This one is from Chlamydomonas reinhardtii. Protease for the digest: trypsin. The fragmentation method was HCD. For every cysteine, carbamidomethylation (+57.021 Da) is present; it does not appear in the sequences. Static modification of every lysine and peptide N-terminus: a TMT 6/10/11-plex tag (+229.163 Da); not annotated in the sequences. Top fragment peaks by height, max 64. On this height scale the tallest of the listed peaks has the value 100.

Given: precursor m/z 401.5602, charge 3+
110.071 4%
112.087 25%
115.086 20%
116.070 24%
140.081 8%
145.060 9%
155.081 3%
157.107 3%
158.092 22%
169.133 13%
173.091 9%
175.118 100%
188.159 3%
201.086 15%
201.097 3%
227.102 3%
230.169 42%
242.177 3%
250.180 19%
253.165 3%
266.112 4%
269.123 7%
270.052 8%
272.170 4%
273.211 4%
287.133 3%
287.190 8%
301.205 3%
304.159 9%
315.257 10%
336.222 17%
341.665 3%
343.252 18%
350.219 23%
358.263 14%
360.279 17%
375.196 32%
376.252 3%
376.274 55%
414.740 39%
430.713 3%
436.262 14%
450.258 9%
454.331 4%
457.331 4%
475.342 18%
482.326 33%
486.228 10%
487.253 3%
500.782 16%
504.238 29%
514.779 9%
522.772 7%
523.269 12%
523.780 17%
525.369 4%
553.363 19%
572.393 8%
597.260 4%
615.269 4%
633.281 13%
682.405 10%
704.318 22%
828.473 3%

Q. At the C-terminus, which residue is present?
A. R, arginine.

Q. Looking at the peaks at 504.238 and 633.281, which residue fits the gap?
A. The gap comes to 129.043. The residue that fits is glutamate (E), residue mass 129.043.

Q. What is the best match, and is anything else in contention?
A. {"LRAEEAER": "99%"}

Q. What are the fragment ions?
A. 175.12: y1; 230.17: intact tag; 414.74: b5^2; 482.33: b2-NH3; 375.20: y3; 504.24: y4; 112.09: imm. R-NH3; 350.22: b4^2; 704.32: y6; 158.09: y1-NH3; 250.18: b2^2; 553.36: b3-NH3; 343.25: b1; 201.09: AE internal; 633.28: y5; 315.26: a1; 486.23: y4-H2O; 682.41: b4-NH3; 450.26: b6^2; 514.78: b7^2; 304.16: y2; 173.09: AE-CO internal; 615.27: y5-H2O; 828.47: b5; 430.71: y7^2; 287.13: y2-NH3; 157.11: y1-H2O

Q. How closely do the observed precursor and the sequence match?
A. Compared with the calculated m/z (401.5612), the error amounts to -2.5 ppm.

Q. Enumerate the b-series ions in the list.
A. b1, b2, b4, b5, b6 and b7.